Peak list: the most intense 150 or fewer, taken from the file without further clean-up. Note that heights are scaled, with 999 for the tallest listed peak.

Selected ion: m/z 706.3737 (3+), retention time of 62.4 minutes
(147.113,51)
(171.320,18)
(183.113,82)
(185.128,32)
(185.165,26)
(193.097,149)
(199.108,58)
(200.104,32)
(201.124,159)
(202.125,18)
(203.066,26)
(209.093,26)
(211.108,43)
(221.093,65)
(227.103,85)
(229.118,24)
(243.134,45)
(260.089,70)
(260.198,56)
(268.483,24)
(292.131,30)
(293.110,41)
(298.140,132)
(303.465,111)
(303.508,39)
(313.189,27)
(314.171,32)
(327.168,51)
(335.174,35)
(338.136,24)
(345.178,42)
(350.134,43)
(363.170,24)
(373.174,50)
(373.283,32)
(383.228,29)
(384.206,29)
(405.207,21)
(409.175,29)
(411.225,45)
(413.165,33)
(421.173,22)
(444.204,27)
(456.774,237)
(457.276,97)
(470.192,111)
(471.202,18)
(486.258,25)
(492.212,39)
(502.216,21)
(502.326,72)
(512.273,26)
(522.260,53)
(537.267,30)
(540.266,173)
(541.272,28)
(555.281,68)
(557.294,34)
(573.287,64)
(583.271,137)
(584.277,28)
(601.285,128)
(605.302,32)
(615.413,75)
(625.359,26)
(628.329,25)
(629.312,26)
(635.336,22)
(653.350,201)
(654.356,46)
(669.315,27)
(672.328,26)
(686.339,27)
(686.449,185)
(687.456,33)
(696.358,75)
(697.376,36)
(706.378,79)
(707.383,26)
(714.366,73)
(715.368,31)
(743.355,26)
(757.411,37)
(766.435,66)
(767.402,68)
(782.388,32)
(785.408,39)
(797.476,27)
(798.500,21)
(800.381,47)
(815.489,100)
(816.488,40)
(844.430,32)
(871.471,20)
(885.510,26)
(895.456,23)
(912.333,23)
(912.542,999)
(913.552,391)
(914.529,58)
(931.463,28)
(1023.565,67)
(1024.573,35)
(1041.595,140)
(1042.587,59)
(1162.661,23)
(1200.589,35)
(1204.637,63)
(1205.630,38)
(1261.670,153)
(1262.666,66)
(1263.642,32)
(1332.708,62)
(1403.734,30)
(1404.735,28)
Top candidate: EVSDGIIAAGYEPEALEILK
Confidence in the match: 99%
Other possibilities: none close
Modified residues: none; Calculated mass: 2116.0940 Da; Matched intensity: 77%; Bonds covered: 15 of 19; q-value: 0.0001; Residues the ladder does not order: E1-V2, S3-I6
Fragment assignments: 147.11: y1; 260.20: y2; 373.28: y3; 502.33: y4; 615.41: y5; 686.45: y6; 815.49: y7; 912.54: y8; 456.77: y8²⁺; 1041.60: y9; 1204.64: y10; 1261.67: y11; 1332.71: y12; 1403.73: y13; 229.12: b2; 601.29: b6; 714.37: b7; 785.41: b8; 797.48: y7-H2O; 1023.57: y9-H2O; 211.11: b2-H2O; 298.14: b3-H2O; 413.17: b4-H2O; 470.19: b5-H2O; 583.27: b6-H2O; 696.36: b7-H2O; 767.40: b8-H2O; 895.46: b10-H2O; 201.12: a2; 573.29: a6; 757.41: a8; 706.38: p³⁺; 185.13: internal-IA; 193.10: internal-GY-CO; 199.11: internal-EP-CO; 200.10: internal-AAG; 203.07: internal-SD; 209.09: internal-EP-H2O; 221.09: internal-GY; 227.10: internal-EP; 243.13: internal-LE; 260.09: internal-SDG; 292.13: internal-AGY; 313.19: internal-IAAG; 314.17: internal-EAL; 350.13: internal-GYE; 363.17: internal-AAGY; 373.17: internal-SDGI; 411.23: internal-PEAL; 421.17: internal-AGYE; 540.27: internal-PEALE; 653.35: internal-PEALEI; 202.13: a2 iso1; 457.28: y8²⁺ iso1; 541.27: internal-PEALE iso1; 584.28: b6-H2O iso1; 654.36: internal-PEALEI iso1; 687.46: y6 iso1; 715.37: b7 iso1; 816.49: y7 iso1; 913.55: y8 iso1; 1024.57: y9-H2O iso1; 1205.63: y10 iso1; 1262.67: y11 iso1; 1404.74: y13 iso1

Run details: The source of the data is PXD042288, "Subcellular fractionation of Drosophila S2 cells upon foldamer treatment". Sample: Drosophila melanogaster. Recorded for this sample: material: cultured cells; medium: Schneider's Drosophila medium; time: 48 h. The protease here was trypsin. The instrument was Q Exactive HF, and the fragmentation method was HCD.